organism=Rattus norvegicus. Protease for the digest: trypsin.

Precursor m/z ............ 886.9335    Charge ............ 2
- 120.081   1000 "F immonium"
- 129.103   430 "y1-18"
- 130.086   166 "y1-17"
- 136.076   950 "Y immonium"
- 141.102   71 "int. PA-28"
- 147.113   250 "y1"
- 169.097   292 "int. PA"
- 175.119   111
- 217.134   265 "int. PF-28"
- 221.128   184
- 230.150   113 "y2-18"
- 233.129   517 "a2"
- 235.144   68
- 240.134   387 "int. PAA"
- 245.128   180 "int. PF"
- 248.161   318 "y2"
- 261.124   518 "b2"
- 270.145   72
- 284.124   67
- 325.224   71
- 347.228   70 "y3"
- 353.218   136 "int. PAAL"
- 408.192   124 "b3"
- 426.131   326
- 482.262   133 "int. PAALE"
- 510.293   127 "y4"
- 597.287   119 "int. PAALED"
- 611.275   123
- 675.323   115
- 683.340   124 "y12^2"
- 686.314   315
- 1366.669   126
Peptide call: YPFPAALEDC[Carbamidomethyl]VYVTK
Estimated confidence: very likely, 90%
Elemental formula: C83H121N17O24S | Error: +1.9 ppm | Taxon: Rattus norvegicus | Precursor neutral mass: 1771.852 Da | Residues whose order the peaks leave open: Y1-P2, P4-V11